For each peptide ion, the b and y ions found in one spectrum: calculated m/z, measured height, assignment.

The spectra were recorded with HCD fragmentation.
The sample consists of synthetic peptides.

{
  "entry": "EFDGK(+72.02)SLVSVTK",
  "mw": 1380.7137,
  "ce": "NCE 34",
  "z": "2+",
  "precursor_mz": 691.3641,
  "ions": {"1252.678": [1, "y11"],"1105.610": [39, "y10"],"990.583": [29, "y9"],"933.562": [13, "y8"],"733.445": [100, "y7"],"649.283": [2, "b5"],"646.413": [23, "y6"],"533.329": [32, "y5"],"467.284": [2, "y8^2"],"434.261": [74, "y4"],"392.145": [2, "b3"],"347.229": [14, "y3"],"277.118": [7, "b2"],"248.160": [60, "y2"],"147.113": [17, "y1"]}
}

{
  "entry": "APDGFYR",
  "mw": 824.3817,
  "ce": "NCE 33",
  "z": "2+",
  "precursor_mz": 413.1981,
  "ions": {"488.214": [1, "b5"],"341.146": [15, "b4"],"338.182": [100, "y2"],"175.119": [23, "y1"],"169.097": [1, "b2"]}
}

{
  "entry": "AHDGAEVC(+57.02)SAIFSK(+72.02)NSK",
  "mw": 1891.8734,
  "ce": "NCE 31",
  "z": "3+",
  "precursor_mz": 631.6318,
  "ions": {"1053.557": [23, "y9"],"966.525": [40, "y8"],"895.488": [79, "y7"],"782.404": [100, "y6"],"680.300": [93, "b7"],"656.832": [7, "y11^2"],"635.336": [90, "y5"],"629.780": [9, "b12^2"],"581.231": [100, "b6"],"548.304": [12, "y4"],"499.703": [17, "b10^2"],"452.189": [4, "b5"],"448.248": [30, "y7^2"],"420.669": [9, "b8^2"],"391.706": [33, "y6^2"],"381.152": [10, "b4"],"348.188": [21, "y3"],"340.654": [64, "b7^2"],"234.145": [44, "y2"],"209.103": [20, "b2"],"147.113": [47, "y1"]}
}

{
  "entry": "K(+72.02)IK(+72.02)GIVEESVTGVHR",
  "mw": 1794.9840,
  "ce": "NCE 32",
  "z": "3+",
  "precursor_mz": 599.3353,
  "ions": {"1282.675": [1, "y12"],"1225.654": [2, "y11"],"1112.569": [5, "y10"],"1041.583": [2, "b8"],"1013.501": [18, "y9"],"912.540": [5, "b7"],"884.458": [20, "y8"],"798.441": [6, "y14^2"],"783.497": [26, "b6"],"755.416": [34, "y7"],"684.429": [37, "b5"],"668.384": [13, "y6"],"641.841": [16, "y12^2"],"571.345": [27, "b4"],"569.315": [100, "y5"],"521.295": [9, "b8^2"],"514.324": [16, "b3"],"468.268": [30, "y4"],"456.774": [4, "b7^2"],"411.246": [5, "y3"],"392.252": [2, "b6^2"],"378.212": [12, "y7^2"],"342.718": [3, "b5^2"],"334.696": [9, "y6^2"],"314.207": [19, "b2"],"312.178": [14, "y2"],"286.176": [3, "b4^2"],"285.161": [27, "y5^2"],"234.638": [7, "y4^2"],"175.119": [67, "y1"]}
}

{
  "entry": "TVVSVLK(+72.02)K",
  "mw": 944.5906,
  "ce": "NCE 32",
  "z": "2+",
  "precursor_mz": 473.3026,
  "ions": {"844.550": [1, "y7"],"745.482": [100, "y6"],"646.413": [47, "y5"],"599.376": [3, "b6"],"559.381": [13, "y4"],"486.292": [1, "b5"],"460.313": [15, "y3"],"422.779": [1, "y7^2"],"347.229": [20, "y2"],"300.192": [2, "b3"],"201.123": [72, "b2"],"147.113": [20, "y1"]}
}

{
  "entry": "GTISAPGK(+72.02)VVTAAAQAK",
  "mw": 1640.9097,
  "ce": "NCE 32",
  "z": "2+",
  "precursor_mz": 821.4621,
  "ions": {"1495.812": [1, "b16"],"1370.764": [1, "y14"],"1212.695": [100, "y12"],"1115.642": [9, "y11"],"1083.604": [2, "b11"],"1058.620": [7, "y10"],"982.557": [3, "b10"],"883.488": [2, "b9"],"858.504": [21, "y9"],"759.436": [27, "y8"],"660.367": [28, "y7"],"642.370": [14, "y13^2"],"606.851": [43, "y12^2"],"559.320": [15, "y6"],"527.282": [10, "b6"],"488.283": [12, "y5"],"430.230": [12, "b5"],"417.246": [5, "y4"],"359.193": [6, "b4"],"272.160": [14, "b3"],"218.150": [5, "y2"],"147.113": [29, "y1"]}
}

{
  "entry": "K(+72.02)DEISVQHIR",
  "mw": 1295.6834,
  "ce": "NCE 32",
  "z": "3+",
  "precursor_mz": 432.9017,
  "ions": {"872.436": [1, "b7"],"852.505": [8, "y7"],"739.421": [100, "y6"],"652.389": [24, "y5"],"645.309": [8, "b5"],"558.277": [13, "b4"],"553.320": [100, "y4"],"548.791": [30, "y9^2"],"505.251": [8, "b8^2"],"491.277": [12, "y8^2"],"445.193": [40, "b3"],"436.722": [5, "b7^2"],"426.756": [40, "y7^2"],"425.262": [99, "y3"],"370.214": [30, "y6^2"],"326.698": [6, "y5^2"],"316.150": [41, "b2"],"288.203": [42, "y2"],"277.164": [2, "y4^2"],"213.135": [16, "y3^2"],"175.119": [70, "y1"]}
}

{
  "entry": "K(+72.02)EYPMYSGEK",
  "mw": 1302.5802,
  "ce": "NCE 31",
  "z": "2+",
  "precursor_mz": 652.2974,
  "ions": {"1103.471": [8, "y9"],"1028.439": [2, "b8"],"974.429": [62, "y8"],"884.386": [6, "b6"],"811.365": [49, "y7"],"721.323": [1, "b5"],"714.313": [13, "y6"],"590.282": [13, "b4"],"583.272": [12, "y5"],"579.245": [2, "b9^2"],"552.239": [3, "y9^2"],"493.229": [40, "b3"],"486.213": [1, "b7^2"],"420.209": [16, "y4"],"333.177": [18, "y3"],"330.166": [77, "b2"],"276.155": [4, "y2"],"147.113": [100, "y1"]}
}

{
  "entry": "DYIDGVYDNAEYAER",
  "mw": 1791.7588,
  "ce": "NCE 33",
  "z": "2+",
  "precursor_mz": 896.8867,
  "ions": {"1514.676": [6, "y13"],"1401.592": [44, "y12"],"1286.565": [37, "y11"],"1229.543": [11, "y10"],"1130.475": [100, "y9"],"967.412": [29, "y8"],"852.385": [33, "y7"],"738.342": [9, "y6"],"667.305": [7, "y5"],"663.298": [2, "b6"],"564.230": [6, "b5"],"538.262": [13, "y4"],"507.209": [2, "b4"],"392.182": [5, "b3"],"375.199": [7, "y3"],"304.162": [4, "y2"],"279.098": [43, "b2"],"175.119": [14, "y1"]}
}

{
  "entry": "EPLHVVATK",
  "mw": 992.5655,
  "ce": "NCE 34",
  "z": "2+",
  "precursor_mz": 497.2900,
  "ions": {"864.530": [3, "y8"],"847.467": [7, "b8"],"767.477": [29, "y7"],"746.420": [6, "b7"],"675.382": [4, "b6"],"654.393": [59, "y6"],"576.314": [7, "b5"],"517.334": [67, "y5"],"477.246": [7, "b4"],"432.769": [23, "y8^2"],"418.266": [59, "y4"],"384.242": [17, "y7^2"],"340.187": [3, "b3"],"327.700": [67, "y6^2"],"319.198": [53, "y3"],"248.160": [66, "y2"],"227.103": [8, "b2"],"147.113": [100, "y1"]}
}

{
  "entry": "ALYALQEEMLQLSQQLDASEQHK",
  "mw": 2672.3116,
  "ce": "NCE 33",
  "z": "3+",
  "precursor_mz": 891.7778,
  "ions": {"1755.869": [4, "y15"],"1624.829": [17, "y14"],"1511.745": [25, "y13"],"1383.686": [49, "y12"],"1270.602": [87, "y11"],"1183.570": [16, "y10"],"1163.571": [8, "y20^2"],"1071.510": [4, "y18^2"],"1055.512": [28, "y9"],"1049.497": [9, "b9"],"1007.481": [4, "y17^2"],"927.453": [50, "y8"],"918.457": [9, "b8"],"878.438": [4, "y15^2"],"814.369": [63, "y7"],"812.918": [5, "y14^2"],"756.376": [3, "y13^2"],"699.342": [55, "y6"],"692.347": [4, "y12^2"],"660.372": [4, "b6"],"635.805": [3, "y11^2"],"628.305": [29, "y5"],"541.273": [11, "y4"],"532.313": [9, "b5"],"419.229": [54, "b4"],"412.230": [14, "y3"],"350.175": [3, "y6^2"],"348.192": [100, "b3"],"284.172": [28, "y2"],"185.128": [53, "b2"],"147.113": [16, "y1"]}
}

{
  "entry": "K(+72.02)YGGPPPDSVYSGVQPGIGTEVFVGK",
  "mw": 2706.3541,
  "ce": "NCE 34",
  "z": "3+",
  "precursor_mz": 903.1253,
  "ions": {"1637.853": [2, "y16"],"1604.759": [4, "b15"],"1476.701": [4, "b14"],"1474.790": [4, "y15"],"1387.758": [4, "y14"],"1377.632": [12, "b13"],"1320.611": [3, "b12"],"1233.579": [6, "b11"],"1231.668": [5, "y12"],"1129.552": [2, "b22^2"],"1103.609": [100, "y11"],"1070.515": [27, "b10"],"1018.520": [4, "y20^2"],"1006.557": [15, "y10"],"971.447": [14, "b9"],"949.535": [7, "y9"],"884.415": [7, "b8"],"836.451": [33, "y8"],"819.430": [3, "y16^2"],"779.430": [6, "y7"],"689.320": [4, "b13^2"],"678.382": [5, "y6"],"672.335": [14, "b6"],"617.293": [1, "b11^2"],"575.282": [17, "b5"],"552.308": [21, "y11^2"],"549.340": [9, "y5"],"535.761": [4, "b10^2"],"486.227": [16, "b9^2"],"478.230": [10, "b4"],"450.271": [21, "y4"],"442.711": [6, "b8^2"],"421.208": [6, "b3"],"385.198": [2, "b7^2"],"364.187": [6, "b2"],"336.671": [4, "b6^2"],"303.203": [11, "y3"],"204.134": [27, "y2"],"147.113": [9, "y1"]}
}